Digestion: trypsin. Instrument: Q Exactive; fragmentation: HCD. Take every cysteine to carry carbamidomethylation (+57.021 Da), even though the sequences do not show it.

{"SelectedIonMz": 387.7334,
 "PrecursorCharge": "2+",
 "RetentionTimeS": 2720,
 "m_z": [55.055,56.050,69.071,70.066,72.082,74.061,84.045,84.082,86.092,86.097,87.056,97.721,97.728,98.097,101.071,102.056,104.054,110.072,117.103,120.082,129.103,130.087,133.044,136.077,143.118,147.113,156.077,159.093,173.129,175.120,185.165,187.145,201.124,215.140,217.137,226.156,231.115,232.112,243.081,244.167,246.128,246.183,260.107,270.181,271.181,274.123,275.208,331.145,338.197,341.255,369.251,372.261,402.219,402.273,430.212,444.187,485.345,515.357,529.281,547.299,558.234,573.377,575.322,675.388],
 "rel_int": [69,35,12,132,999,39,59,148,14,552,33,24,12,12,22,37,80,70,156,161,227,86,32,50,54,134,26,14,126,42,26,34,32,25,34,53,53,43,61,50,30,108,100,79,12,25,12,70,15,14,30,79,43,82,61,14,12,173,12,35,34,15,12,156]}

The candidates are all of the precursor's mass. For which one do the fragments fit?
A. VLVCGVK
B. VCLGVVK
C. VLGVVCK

Result: B, VCLGVVK. Count of matched b and y ions: 5 for A, 9 for B and 5 for C.

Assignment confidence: 0.99
Assignments: 147.11 = y1; 246.18 = y2; 402.27 = y4; 515.36 = y5; 675.39 = y6; 338.20 = y6^2; 260.11 = b2; 430.21 = b4; 529.28 = b5; 129.10 = y1-H2O; 130.09 = y1-NH3; 232.11 = a2; 402.22 = a4; 246.13 = int CL-CO; 270.18 = int LGV; 274.12 = int CL; 331.15 = int CLG; 369.25 = int LGVV; 72.08 = imm V; 84.08 = imm K-NH3; 86.10 = imm L/I; 133.04 = imm C(cam)